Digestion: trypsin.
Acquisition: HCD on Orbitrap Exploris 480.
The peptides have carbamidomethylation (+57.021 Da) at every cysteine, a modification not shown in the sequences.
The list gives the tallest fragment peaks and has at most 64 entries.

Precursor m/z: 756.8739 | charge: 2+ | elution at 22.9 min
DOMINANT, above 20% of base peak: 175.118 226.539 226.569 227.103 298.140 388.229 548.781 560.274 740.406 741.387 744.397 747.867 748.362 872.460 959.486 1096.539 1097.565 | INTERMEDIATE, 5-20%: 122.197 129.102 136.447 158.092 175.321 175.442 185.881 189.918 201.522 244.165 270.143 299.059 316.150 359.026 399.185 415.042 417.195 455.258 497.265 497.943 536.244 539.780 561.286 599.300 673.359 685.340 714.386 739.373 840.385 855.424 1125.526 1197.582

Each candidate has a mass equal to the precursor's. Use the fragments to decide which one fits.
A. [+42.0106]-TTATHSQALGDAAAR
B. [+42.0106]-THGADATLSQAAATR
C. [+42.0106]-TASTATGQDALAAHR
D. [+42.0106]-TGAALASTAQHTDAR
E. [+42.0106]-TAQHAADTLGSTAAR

A. Matched b and y ions by option: 16 for A, 2 for B, 2 for C, 3 for D and 2 for E.

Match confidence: 0.99
Labelled peaks:
* 175.118 = y1
* 388.229 = y4
* 560.274 = y6
* 673.359 = y7
* 744.397 = y8
* 872.460 = y9
* 959.486 = y10
* 1096.539 = y11
* 548.781 = y11++
* 1197.582 = y12
* 599.300 = y12++
* 685.340 = y14++
* 316.150 = b3
* 417.195 = b4
* 840.385 = b8
* 1125.526 = b11
* 158.092 = y1-NH3
* 855.424 = y9-NH3
* 539.780 = y11-H2O++
* 227.103 = b2-H2O
* 298.140 = b3-H2O
* 399.185 = b4-H2O
* 536.244 = b5-H2O
* 747.867 = prec-H2O++
* 748.362 = prec-NH3++